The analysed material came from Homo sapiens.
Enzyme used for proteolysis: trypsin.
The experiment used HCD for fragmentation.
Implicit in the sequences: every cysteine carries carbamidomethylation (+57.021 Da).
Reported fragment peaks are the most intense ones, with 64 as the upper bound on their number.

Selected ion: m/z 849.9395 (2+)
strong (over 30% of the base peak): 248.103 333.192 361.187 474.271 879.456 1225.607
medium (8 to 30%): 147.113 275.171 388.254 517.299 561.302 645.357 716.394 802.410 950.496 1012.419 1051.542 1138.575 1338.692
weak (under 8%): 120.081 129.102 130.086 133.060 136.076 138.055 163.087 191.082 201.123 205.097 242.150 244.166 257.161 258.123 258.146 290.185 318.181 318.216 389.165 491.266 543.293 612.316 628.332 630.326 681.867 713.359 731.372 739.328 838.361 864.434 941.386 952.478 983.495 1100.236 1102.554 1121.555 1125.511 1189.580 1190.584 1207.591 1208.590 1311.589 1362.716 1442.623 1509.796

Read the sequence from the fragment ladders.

The precursor appears at m/z 849.9395 with charge 2+; its neutral mass is 1697.864 Da.

With water plus a proton (19.018) as the starting point, the y ladder from the C-terminus reads:
y1 147.113: +128.095 = K
y2 275.171: +128.058 = Q
y3 388.254: +113.083 = L/I
y4 517.299: +129.045 = E
y5 645.357: +128.058 = Q
y6 716.394: +71.037 = A
y7 879.456: +163.062 = Y
y8 950.496: +71.040 = A
y9 1051.542: +101.046 = T
y10 1138.575: +87.033 = S
y11 1225.607: +87.032 = S
y12 1338.692: +113.085 = L/I
How far from the last y ion to MH+? 360.18 = a gap, not read here

We read the b series from the N-terminus, starting from a proton (1.007):
b1 191.082: +190.075 = F with the terminal +43.01
b2 248.103: +57.021 = G
b3 361.187: +113.084 = L/I
b4 474.271: +113.084 = L/I
b5 561.302: +87.031 = S

Matched peptide: (+43.01)-FGLISSTAYAQEIQK. Calculated mass: 1697.862 Da. The masses do not tell L from I, so that choice is not read from the ladders.

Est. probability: 0.99
Interpreted peaks: 120.081 (imm. F); 129.102 (y1-H2O); 130.086 (y1-NH3); 136.076 (imm. Y); 147.113 (y1); 163.087 (a1); 191.082 (b1); 201.123 (internal-IS); 242.150 (internal-IQ); 248.103 (b2); 257.161 (y2-H2O); 258.146 (y2-NH3); 275.171 (y2); 333.192 (a3); 361.187 (b3); 388.254 (y3); 474.271 (b4); 517.299 (y4); 543.293 (b5-H2O); 561.302 (b5); 628.332 (y5-NH3); 630.326 (b6-H2O); 645.357 (y5); 716.394 (y6); 731.372 (b7-H2O); 802.410 (b8-H2O); 879.456 (y7); 950.496 (y8); 1051.542 (y9); 1121.555 (y10-NH3); 1138.575 (y10); 1207.591 (y11-H2O); 1208.590 (y11-NH3); 1225.607 (y11); 1338.692 (y12)